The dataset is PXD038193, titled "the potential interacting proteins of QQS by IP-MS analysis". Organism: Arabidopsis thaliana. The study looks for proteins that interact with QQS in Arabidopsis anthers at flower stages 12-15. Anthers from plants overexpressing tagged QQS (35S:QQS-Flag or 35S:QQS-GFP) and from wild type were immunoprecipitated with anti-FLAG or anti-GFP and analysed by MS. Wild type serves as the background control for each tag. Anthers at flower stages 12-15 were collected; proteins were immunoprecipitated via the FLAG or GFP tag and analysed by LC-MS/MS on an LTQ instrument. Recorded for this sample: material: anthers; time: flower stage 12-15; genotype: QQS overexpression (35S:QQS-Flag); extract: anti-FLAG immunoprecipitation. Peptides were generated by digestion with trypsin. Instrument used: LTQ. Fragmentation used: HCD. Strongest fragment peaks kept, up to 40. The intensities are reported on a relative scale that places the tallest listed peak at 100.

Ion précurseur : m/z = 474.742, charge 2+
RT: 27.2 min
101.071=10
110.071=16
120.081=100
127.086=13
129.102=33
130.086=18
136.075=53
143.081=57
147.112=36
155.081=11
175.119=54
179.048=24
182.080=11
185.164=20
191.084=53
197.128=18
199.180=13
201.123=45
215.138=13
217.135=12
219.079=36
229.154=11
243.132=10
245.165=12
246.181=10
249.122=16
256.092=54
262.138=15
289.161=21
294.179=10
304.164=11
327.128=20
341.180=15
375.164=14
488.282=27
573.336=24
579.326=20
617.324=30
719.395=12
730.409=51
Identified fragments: y1 = 175.119, y2 = 304.164, y4 = 488.282, y5 = 617.324, y6 = 730.409, b2 = 219.079, a2 = 191.084
Candidate: SMLEAIER (prob. 99%)
Modifications: none
Monoisotopic mass: 947.4746 Da
Explained intensity: 25%
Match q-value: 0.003
Precursor neutral mass: 947.469 Da
Residues the ladder does not order: S1-M2, A5-I6